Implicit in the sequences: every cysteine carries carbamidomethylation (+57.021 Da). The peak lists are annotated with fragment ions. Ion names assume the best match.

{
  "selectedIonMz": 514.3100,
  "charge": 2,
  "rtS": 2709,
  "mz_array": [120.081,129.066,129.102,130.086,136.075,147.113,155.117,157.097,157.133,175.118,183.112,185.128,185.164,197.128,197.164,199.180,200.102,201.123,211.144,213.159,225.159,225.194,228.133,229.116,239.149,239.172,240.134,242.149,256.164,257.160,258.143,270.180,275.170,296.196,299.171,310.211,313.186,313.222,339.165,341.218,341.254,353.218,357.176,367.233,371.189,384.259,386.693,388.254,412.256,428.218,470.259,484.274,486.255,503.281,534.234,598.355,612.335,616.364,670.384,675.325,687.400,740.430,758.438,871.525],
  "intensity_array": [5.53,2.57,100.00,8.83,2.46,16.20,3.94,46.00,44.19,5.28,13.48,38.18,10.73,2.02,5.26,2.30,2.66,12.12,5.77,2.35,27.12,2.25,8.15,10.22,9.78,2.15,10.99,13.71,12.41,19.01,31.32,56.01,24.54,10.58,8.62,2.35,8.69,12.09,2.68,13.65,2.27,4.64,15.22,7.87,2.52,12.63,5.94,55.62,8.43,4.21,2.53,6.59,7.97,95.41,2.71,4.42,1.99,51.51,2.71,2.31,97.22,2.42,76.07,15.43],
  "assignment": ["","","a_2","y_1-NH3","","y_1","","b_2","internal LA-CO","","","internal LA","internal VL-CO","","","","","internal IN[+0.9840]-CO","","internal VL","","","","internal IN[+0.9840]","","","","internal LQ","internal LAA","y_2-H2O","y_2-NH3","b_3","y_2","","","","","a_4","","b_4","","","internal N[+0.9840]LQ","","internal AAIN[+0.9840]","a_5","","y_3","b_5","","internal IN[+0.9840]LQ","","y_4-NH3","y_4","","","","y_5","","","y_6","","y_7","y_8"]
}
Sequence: GVLAAIN[+0.9840]LQK
Assignment confidence: 0.99
Modified residues: deamidation on N7 | Error: -1.8 ppm | Explained intensity: 83% | Source protein: Beta-galactosidase-1-like protein 3 (GLB1L3, Q8NCI6) | Location: 270-279 | Observed mass: 1026.605 Da

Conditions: The biological source of the sample is Homo sapiens. Digestion of the proteins employed trypsin. Dissociation method: HCD.